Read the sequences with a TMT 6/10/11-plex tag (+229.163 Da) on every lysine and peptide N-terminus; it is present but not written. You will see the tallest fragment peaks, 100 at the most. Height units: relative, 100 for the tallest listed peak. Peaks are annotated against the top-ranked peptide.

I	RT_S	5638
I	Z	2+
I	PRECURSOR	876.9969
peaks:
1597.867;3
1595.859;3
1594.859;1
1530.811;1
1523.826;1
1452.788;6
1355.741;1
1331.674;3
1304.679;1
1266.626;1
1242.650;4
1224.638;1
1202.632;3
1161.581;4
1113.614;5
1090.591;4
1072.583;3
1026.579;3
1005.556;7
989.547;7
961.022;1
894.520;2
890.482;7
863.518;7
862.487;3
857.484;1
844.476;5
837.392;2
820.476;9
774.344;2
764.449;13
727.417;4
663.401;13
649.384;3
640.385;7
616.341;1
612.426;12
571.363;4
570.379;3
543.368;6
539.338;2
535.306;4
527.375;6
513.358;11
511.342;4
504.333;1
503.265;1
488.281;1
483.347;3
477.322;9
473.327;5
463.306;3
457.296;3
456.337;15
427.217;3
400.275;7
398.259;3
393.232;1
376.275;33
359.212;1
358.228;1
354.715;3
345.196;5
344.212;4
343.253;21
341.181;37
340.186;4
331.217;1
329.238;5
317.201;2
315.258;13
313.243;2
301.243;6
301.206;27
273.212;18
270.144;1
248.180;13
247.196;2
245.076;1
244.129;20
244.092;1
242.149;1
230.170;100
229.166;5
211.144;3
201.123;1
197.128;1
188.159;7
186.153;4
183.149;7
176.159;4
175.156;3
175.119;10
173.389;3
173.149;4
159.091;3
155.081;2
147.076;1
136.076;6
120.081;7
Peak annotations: {"y1+": 376.275, "y2+": 477.322, "y3+": 663.401, "y4+": 764.449, "y5+": 863.518, "y6+": 1026.579, "y7+": 1113.614, "y8+": 1242.650, "y9+": 1355.741, "y10+": 1452.788, "b1+": 301.206, "b2+": 398.259, "b3+": 511.342, "b4+": 640.385, "b5+": 727.417, "b6+": 890.482, "b7+": 989.547, "b8+": 1090.591, "y8-H2O+": 1224.638, "b8-H2O+": 1072.583, "a1+": 273.212, "a3+": 483.347, "a6+": 862.487, "internal PIE": 340.186, "internal PIES": 427.217, "immonium Y": 136.076, "immonium W": 159.091, "whole tag": 230.170}
Likeliest peptide: APIESYVTWTK
Match confidence: 99%
Mods: only the fixed ones
Calculated monoisotopic mass: 1751.9864 Da
Share of listed intensity explained: 47%
Cleavages seen: 10 of 10
Order not fixed by the main ion series: none

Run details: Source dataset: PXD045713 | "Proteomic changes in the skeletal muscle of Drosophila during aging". The sample comes from Drosophila melanogaster. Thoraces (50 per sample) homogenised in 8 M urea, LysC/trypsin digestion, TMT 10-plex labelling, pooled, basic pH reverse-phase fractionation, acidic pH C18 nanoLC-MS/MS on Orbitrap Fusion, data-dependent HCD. The sample: run type: fraction series; strain: w1118; material: thorax (skeletal muscle), male; mixed conditions: age 1 week and 8 weeks; fraction: 2. The sample was digested using trypsin. Spectra from Orbitrap Fusion, fragmentation method HCD.